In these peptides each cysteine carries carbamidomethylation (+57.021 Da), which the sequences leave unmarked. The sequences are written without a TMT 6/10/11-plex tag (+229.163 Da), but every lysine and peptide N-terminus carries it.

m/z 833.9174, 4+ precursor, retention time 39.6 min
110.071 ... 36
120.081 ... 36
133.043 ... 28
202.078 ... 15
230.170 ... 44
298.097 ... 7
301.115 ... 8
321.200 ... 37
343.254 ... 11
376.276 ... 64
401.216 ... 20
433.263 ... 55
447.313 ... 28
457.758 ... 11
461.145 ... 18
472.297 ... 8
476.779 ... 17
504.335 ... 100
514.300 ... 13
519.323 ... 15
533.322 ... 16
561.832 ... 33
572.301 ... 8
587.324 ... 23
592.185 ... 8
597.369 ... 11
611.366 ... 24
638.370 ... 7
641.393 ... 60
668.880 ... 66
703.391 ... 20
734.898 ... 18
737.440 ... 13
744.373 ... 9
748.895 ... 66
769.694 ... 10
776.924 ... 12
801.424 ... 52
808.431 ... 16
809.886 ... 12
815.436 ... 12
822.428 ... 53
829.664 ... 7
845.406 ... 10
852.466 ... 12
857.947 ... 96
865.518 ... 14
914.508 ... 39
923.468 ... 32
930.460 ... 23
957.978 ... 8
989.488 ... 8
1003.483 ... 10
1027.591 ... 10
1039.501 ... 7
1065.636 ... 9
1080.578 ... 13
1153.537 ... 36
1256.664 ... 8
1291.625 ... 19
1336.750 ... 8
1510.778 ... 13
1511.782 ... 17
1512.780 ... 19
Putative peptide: KYDSIGVDCFAMCANDILCHGAK
Confidence in the match: secure, 99%
Modifications: only the fixed ones; Monoisotopic mass: 3331.6430 Da; Error: -0.8 ppm; Intensity explained: 78%; Cleavages seen: 19 of 22; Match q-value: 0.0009; Precursor neutral mass: 3331.640 Da
Matched peaks:
m/z 110.071: Imm-H
m/z 120.081: Imm-F
m/z 133.043: Imm-C(cam)
m/z 230.170: whole tag
m/z 298.097: int. CH
m/z 301.115: int. AND
m/z 321.200: y(4)++
m/z 376.276: y(1)+
m/z 401.216: y(5)++
m/z 433.263: b(3)++
m/z 447.313: y(2)+
m/z 457.758: y(6)++
m/z 461.145: int. CAND
m/z 476.779: b(4)++
m/z 504.335: y(3)+
m/z 514.300: y(7)++
m/z 533.322: b(5)++
m/z 561.832: b(6)++
m/z 611.366: b(7)++
m/z 641.393: y(4)+
m/z 668.880: b(8)++
m/z 744.373: y(11)++
m/z 748.895: b(9)++
m/z 801.424: y(5)+
m/z 809.886: y(12)++
m/z 822.428: b(10)++
m/z 829.664: prec-NH3++++
m/z 845.406: y(13)++
m/z 857.947: b(11)++
m/z 865.518: b(3)+
m/z 914.508: y(6)+
m/z 923.468: b(12)++
m/z 1003.483: b(13)++
m/z 1027.591: y(7)+
m/z 1065.636: b(5)+
m/z 1153.537: b(16)++
m/z 1256.664: y(9)+
m/z 1336.750: b(8)+

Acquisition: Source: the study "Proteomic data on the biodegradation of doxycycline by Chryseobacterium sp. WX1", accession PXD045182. Sample species: Chryseobacterium sp. P567. Conditions of this sample: strain: WX1; material: cells; time: 24 h; medium: doxycycline degradation medium. The digestion used trypsin. Precursors were fragmented using HCD; instrument: Orbitrap Exploris 480.